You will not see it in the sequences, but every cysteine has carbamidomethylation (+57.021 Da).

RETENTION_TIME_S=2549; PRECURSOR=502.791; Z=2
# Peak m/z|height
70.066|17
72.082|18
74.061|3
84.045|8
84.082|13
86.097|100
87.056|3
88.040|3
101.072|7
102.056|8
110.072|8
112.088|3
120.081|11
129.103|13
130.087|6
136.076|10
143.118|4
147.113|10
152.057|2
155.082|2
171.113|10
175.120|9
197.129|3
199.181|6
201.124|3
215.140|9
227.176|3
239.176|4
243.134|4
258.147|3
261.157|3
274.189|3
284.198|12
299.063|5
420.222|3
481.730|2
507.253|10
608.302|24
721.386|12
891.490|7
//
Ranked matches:
* IGLLTSGTSR (99%)
PTMs: none | Share of listed intensity explained: 57% | Backbone bonds with an ion: 7 of 9 | Organism: Homo sapiens | Measured neutral mass: 1003.567 Da | Order not fixed by the main ion series: G7-S9
Peak annotations: 74.061 is imm. T, 86.097 is imm. L/I, 112.088 is imm. R-NH3, 143.118 is a2, 171.113 is b2, 175.120 is y1, 197.129 is LT-H2O internal, 199.181 is LL-CO internal, 215.140 is LT internal, 227.176 is LL internal, 284.198 is b3, 420.222 is y4, 507.253 is y5, 608.302 is y6, 721.386 is y7, 891.490 is y9

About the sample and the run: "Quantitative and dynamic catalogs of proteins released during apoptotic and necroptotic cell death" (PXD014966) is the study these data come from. The sample derives from Homo sapiens. The study maps proteins released by human myeloid cells undergoing TNF-induced apoptosis or necroptosis using label-free proteomics in time-course experiments. These runs are total proteomes of cells treated with vehicle, a caspase inhibitor, or TNF plus a SMAC mimetic for 1 to 7 hours. Conditions of this sample: treatment: vehicle (DMSO); time: 7 h; method: label-free. Proteolytic enzyme: trypsin. Dissociation method: HCD.